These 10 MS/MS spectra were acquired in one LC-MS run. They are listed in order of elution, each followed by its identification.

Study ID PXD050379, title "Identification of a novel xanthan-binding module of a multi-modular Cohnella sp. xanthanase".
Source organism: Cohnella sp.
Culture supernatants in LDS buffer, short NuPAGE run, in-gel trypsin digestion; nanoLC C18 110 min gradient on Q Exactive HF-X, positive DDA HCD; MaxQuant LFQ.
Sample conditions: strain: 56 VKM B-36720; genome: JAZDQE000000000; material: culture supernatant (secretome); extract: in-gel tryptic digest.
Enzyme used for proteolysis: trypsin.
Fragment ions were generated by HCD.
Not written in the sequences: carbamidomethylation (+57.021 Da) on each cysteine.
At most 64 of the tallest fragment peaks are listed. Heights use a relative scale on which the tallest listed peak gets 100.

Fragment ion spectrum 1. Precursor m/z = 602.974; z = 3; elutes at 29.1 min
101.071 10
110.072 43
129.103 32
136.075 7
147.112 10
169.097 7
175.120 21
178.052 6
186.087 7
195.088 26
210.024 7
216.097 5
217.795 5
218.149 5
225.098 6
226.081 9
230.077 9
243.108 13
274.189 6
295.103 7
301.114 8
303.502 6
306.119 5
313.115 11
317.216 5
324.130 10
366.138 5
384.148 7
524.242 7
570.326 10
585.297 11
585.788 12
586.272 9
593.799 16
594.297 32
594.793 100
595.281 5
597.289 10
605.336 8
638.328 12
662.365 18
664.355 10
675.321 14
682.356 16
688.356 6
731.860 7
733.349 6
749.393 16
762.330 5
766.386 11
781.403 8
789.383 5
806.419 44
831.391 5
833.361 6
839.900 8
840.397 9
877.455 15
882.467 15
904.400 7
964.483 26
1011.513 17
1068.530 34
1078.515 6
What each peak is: y1 +R at 175.120, y5 at 638.328, y6 +Q at 766.386, y11 2+ at 675.321, y12 2+ +L at 731.860, y13 2+ +D at 789.383, y14 2+ +T at 839.900, b10 2+ at 585.297, y7-NH3 at 877.455, y14-NH3 2+ at 831.391, parent-NH3 3+ at 597.289, imm. Q at 101.071, imm. Y at 136.075, y14 2+ isotope at 840.397
Best candidate: KTDLPDENKQSVYNR
Confidence: probable
Chemical formula: C76H123N23O28
Backbone bonds with an ion: 7 of 14

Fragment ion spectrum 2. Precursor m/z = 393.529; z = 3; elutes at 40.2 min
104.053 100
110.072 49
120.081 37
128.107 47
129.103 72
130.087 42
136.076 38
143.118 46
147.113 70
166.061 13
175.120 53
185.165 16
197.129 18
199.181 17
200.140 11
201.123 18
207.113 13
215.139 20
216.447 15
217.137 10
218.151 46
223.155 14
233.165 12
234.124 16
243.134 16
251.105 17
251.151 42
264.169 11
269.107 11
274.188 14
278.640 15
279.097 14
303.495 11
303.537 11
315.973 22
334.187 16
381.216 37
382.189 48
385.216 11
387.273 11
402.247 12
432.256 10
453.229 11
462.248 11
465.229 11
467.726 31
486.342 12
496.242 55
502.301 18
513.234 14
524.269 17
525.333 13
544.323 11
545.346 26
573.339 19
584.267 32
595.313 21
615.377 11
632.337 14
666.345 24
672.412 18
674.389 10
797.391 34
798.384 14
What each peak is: y1 +K at 147.113, y2 +A at 218.151, y3 +Y at 381.216, y4 +D at 496.242, y5 +V at 595.313, y6 +A at 666.345, y7 +M at 797.391, y8 2+ +H at 467.726, y9 2+ +L at 524.269, b3 +MLH at 382.189, b4 +M at 513.234, b5 +A at 584.267, y1-H2O at 129.103, y1-NH3 at 130.087, y2-H2O at 200.140, y2-NH3 at 201.123, a2 at 217.137, internal-LH-CO at 223.155, internal-DY-CO at 251.105, internal-LH at 251.151, internal-HM at 269.107, internal-DY at 279.097, internal-LHMA at 453.229, imm. M at 104.053, imm. H at 110.072, imm. Y at 136.076
Best candidate: MLHMAVDYAK
Confidence: confident
Chemical formula: C52H83N13O14S2
Backbone bonds with an ion: 9 of 9

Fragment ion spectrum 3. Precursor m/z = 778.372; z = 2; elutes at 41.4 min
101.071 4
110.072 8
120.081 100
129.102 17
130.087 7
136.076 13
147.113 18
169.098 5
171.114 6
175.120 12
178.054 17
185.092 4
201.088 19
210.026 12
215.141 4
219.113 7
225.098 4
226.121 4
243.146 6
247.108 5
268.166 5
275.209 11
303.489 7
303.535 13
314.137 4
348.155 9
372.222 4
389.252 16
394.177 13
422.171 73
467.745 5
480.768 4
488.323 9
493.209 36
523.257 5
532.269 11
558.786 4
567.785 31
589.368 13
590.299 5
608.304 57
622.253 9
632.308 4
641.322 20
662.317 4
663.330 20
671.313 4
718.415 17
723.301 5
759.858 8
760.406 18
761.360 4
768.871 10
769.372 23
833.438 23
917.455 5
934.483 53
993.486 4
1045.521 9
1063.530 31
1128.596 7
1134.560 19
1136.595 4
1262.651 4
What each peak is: y1 +K at 147.113, y2 +K at 275.209, y3 +N at 389.252, y4 +V at 488.323, y5 +T at 589.368, y6 +E at 718.415, y7 +D at 833.438, y8 +T at 934.483, y8 2+ at 467.745, y9 +E at 1063.530, y9 2+ at 532.269, y10 +A at 1134.560, y10 2+ at 567.785, y11 2+ +F at 641.322, b3 +(pyro)-QYF at 422.171, b4 +A at 493.209, b5 +E at 622.253, b6 +T at 723.301, y1-H2O at 129.102, y1-NH3 at 130.087, y3-NH3 at 372.222, y8-NH3 at 917.455, y9-H2O at 1045.521, y10-H2O 2+ at 558.786, a2 at 247.108, a3 at 394.177, parent-H2O 2+ at 769.372, internal-AE at 201.088, internal-FA at 219.113, internal-NK at 243.146, internal-FAE at 348.155, imm. Q at 101.071, imm. F at 120.081, imm. Y at 136.076
Best candidate: (pyro)-QYFAETDETVNKK
Confidence: confident
Chemical formula: C69H102N16O25
Backbone bonds with an ion: 11 of 12

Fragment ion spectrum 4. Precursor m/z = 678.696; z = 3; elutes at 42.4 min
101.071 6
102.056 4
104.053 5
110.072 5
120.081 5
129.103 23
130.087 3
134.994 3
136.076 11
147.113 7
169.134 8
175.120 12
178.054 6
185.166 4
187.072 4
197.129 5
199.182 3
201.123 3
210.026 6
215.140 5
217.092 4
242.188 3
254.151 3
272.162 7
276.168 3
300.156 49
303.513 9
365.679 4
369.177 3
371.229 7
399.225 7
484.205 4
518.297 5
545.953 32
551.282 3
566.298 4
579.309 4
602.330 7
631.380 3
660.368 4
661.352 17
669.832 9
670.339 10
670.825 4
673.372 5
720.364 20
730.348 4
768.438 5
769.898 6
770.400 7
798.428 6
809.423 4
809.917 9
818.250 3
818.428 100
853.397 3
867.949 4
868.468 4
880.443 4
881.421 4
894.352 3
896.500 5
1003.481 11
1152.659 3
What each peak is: y1 +R at 175.120, y2 +T at 276.168, y4 +EL at 518.297, y5 +L at 631.380, y6 +H at 768.438, y7 +Q at 896.500, y9 +QK at 1152.659, y12 2+ +GDD at 720.364, y13 2+ +V at 769.898, y14 2+ +P at 818.428, b2 +AD at 187.072, b3 +L at 300.156, b4 +V at 399.225, y14-H2O 2+ at 809.423, y14-NH3 2+ at 809.917, a3 at 272.162, a4 at 371.229, internal-VP-CO at 169.134, internal-VP at 197.129, internal-LT at 215.140, internal-PVG at 254.151, internal-PVGD at 369.177, internal-PVGDD at 484.205, imm. Q at 101.071, imm. E at 102.056, imm. H at 110.072, y13 2+ isotope at 770.400
Best candidate: ADLVPVGDDQKQHLELTR
Confidence: confident
Chemical formula: C87H144N26O30
Backbone bonds with an ion: 12 of 17

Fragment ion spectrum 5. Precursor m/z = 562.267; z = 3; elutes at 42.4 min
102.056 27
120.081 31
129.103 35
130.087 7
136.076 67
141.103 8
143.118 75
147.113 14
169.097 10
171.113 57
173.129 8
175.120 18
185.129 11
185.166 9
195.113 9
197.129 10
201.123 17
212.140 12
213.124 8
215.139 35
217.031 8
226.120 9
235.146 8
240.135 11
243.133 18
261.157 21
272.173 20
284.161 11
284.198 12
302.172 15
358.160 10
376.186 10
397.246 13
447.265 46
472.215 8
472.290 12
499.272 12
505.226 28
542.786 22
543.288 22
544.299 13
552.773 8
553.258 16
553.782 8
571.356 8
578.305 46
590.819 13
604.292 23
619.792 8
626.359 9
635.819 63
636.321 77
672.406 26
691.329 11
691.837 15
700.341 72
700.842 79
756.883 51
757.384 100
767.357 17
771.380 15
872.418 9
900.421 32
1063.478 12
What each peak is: y1 +K at 147.113, y2 +N at 261.157, y3 +D at 376.186, y4 +E at 505.226, y5 +V at 604.292, y6 +Y at 767.357, y10 2+ at 619.792, b5 2+ at 302.172, y1-H2O at 129.103, y1-NH3 at 130.087, b6-H2O at 700.341, b7-H2O at 771.380, b8-H2O at 900.421, b9-H2O at 1063.478, a1 at 102.056, internal-RDAE at 472.215, imm. F at 120.081, imm. Y at 136.076
Best candidate: EGFIRDAEYVEDNK
Confidence: confident
Chemical formula: C73H109N19O27
Backbone bonds with an ion: 8 of 13

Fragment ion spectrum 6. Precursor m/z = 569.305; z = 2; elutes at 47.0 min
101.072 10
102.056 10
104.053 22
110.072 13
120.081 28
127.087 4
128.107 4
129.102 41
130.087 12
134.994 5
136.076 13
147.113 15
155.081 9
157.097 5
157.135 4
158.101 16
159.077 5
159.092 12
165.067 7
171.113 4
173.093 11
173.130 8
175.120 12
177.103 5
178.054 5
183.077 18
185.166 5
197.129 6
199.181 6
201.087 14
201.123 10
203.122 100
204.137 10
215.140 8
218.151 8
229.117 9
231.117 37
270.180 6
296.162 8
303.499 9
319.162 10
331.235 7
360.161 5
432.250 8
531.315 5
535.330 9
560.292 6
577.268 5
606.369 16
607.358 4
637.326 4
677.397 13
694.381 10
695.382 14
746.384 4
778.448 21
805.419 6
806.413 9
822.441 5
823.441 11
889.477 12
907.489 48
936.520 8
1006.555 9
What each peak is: y1 +K at 147.113, y2 +A at 218.151, y3 +L at 331.235, y5 +GF at 535.330, y6 +A at 606.369, y7 +A at 677.397, y8 +T at 778.448, y9 +E at 907.489, y10 +V at 1006.555, b2 +MV at 231.117, b3 +E at 360.161, y1-H2O at 129.102, y1-NH3 at 130.087, y2-NH3 at 201.123, y9-H2O at 889.477, a2 at 203.122, parent-H2O 2+ at 560.292, internal-TA-H2O at 155.081, internal-TA at 173.093, internal-VE at 229.117, imm. E at 102.056, imm. M at 104.053, imm. F at 120.081
Best candidate: MVETAAGFLAK
Confidence: confident
Chemical formula: C51H84N12O15S
Backbone bonds with an ion: 9 of 10

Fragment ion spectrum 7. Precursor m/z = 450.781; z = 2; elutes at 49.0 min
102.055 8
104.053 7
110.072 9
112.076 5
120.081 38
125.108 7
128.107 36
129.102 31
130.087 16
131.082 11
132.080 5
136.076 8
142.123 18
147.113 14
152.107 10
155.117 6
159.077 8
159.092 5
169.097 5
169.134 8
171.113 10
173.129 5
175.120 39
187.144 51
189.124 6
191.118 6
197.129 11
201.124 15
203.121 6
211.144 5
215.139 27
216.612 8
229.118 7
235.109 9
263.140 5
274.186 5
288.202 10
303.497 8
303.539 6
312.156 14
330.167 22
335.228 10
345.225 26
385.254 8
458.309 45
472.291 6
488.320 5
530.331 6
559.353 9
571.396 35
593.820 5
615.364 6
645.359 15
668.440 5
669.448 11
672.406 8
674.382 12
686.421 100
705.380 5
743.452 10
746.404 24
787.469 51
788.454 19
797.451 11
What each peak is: y1 +R at 175.120, y2 +V at 274.186, y3 +A at 345.225, y4 +L at 458.309, y5 +I at 571.396, y6 +D at 686.421, y7 +T at 787.469, b2 +LT at 215.139, b3 +D at 330.167, b2-H2O at 197.129, b3-H2O at 312.156, a2 at 187.144, internal-AV at 171.113, internal-DI-CO at 201.124, internal-DI at 229.118
Best candidate: LTDILAVR
Confidence: confident
Chemical formula: C40H73N11O12
Backbone bonds with an ion: 7 of 7

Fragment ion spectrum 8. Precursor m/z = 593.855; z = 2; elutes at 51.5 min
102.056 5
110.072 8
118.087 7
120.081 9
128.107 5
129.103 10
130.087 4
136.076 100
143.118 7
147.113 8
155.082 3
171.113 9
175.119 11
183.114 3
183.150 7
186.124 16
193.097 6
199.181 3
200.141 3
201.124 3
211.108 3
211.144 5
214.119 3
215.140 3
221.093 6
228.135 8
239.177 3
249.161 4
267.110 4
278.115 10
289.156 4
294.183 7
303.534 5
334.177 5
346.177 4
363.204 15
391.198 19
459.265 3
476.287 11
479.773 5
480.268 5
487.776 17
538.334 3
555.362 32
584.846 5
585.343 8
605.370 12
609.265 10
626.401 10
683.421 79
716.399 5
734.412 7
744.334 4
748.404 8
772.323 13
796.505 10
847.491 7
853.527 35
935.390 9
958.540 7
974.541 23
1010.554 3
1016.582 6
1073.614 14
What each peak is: y1 +R at 175.119, y5 at 555.362, y6 +A at 626.401, y7 +G at 683.421, y8 +I at 796.505, y9 +G at 853.527, y10 +Y at 1016.582, y11 +G at 1073.614, b2 +IG at 171.113, b3 +Y at 334.177, b4 +G at 391.198, y5-NH3 at 538.334, a2 at 143.118, a4 at 363.204, parent-H2O 2+ at 584.846, parent-NH3 2+ at 585.343, internal-PG at 155.082, internal-GY-CO at 193.097, internal-GY at 221.093, internal-GIG at 228.135, internal-GYG at 278.115, imm. Y at 136.076
Best candidate: IGYGIGAPGLIR
Confidence: confident
Chemical formula: C55H91N15O14
Backbone bonds with an ion: 8 of 11

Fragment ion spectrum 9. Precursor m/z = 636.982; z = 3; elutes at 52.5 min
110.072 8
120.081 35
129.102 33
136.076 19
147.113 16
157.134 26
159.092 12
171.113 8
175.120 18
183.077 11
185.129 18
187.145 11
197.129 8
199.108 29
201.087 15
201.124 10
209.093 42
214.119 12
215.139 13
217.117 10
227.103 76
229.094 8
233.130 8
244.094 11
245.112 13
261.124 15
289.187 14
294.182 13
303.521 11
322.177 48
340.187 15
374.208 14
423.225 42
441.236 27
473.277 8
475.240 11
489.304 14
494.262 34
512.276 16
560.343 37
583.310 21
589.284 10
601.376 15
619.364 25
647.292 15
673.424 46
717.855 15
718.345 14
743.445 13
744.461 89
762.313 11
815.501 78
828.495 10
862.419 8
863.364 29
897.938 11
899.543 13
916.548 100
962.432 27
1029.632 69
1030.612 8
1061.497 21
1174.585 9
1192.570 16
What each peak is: y1 +R at 175.120, y3 +YH at 475.240, y5 +GD at 647.292, y6 +D at 762.313, y7 +T at 863.364, y8 +V at 962.432, y9 +V at 1061.497, y10 +L at 1174.585, y12 2+ +PY at 717.855, b2 +VN at 214.119, imm. H at 110.072, imm. F at 120.081, imm. Y at 136.076
Best candidate: VNGGFPYLVVTDGDYHR
Confidence: confident
Chemical formula: C87H125N23O26
Backbone bonds with an ion: 10 of 16

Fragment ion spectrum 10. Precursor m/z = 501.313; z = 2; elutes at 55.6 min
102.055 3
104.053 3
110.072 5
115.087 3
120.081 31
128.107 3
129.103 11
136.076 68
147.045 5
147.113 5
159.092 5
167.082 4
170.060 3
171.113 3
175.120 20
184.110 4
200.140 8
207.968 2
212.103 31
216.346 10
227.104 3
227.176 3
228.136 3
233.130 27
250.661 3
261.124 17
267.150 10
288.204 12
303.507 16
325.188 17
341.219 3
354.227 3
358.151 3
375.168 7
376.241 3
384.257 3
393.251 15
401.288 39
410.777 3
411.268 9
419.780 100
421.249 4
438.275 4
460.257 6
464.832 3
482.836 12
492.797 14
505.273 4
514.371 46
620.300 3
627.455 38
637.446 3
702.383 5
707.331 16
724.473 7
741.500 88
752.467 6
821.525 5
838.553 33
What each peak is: y1 +R at 175.120, y2 +L at 288.204, y3 +L at 401.288, y4 +I at 514.371, y5 +L at 627.455, y6 +N at 741.500, y7 +P at 838.553, y7 2+ at 419.780, b2 +YP at 261.124, b3 +N at 375.168, y3-NH3 at 384.257, y6-NH3 at 724.473, y7-NH3 at 821.525, y7-NH3 2+ at 411.268, a2 at 233.130, parent-NH3 2+ at 492.797, internal-PN-CO at 184.110, internal-NL-CO at 200.140, internal-PN at 212.103, internal-LI at 227.176, internal-NL at 228.136, internal-PNL at 325.188, internal-NLI at 341.219, internal-PNLI at 438.275, imm. Y at 136.076
Best candidate: YPNLILLR
Confidence: confident
Chemical formula: C48H80N12O11
Backbone bonds with an ion: 7 of 7